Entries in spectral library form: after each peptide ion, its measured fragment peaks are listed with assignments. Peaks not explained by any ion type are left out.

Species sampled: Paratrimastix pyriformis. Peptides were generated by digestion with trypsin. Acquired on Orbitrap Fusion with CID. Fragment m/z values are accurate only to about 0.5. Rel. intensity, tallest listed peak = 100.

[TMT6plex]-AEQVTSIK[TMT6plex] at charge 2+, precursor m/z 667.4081
273.32; 14 [a1]
301.28; 26 [b1]
376.34; 74 [y1]
402.33; 13 [a2]
430.29; 59 [b2]
431.14; 4 [b2 isotope]
489.28; 22 [y2]
530.35; 10 [a3]
558.28; 70 [b3]
576.38; 41 [y3]
629.38; 19 [a4]
657.28; 52 [b4]
658.57; 100 [p-H2O 2+]
677.36; 73 [y4]
758.41; 36 [b5]
776.56; 43 [y5]
827.26; 14 [b6-H2O]
845.46; 33 [b6]
886.68; 7 [y6-H2O]
887.50; 12 [y6-NH3]
904.58; 55 [y6]
905.78; 3 [y6 isotope]
940.52; 29 [b7-H2O]
958.76; 35 [b7]
1015.74; 5 [y7-H2O]
1033.78; 47 [y7]
Estimated probability: 99%

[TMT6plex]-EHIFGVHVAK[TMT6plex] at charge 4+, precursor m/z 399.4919
248.68; 10 [b2 2+]
273.69; 9 [y3 2+]
305.28; 12 [b3 2+]
350.63; 39 [b7 3+]
359.14; 5 [b1]
367.33; 19 [y8 3+]
376.35; 23 [y1]
377.23; 4 [y1 isotope]
378.68; 3 [b4 2+]
383.70; 15 [b8 3+]
420.39; 26 [y6 2+]
447.34; 60 [y2]
448.24; 11 [y2 isotope]
456.82; 12 [b6 2+]
493.97; 100 [y7 2+]
496.27; 54 [b2]
497.27; 6 [b2 isotope]
525.41; 82 [b7 2+]
546.40; 11 [y3]
550.47; 14 [y8 2+]
609.28; 4 [b3]
912.52; 7 [b6]
913.59; 2 [b6 isotope]
Estimated probability: 99%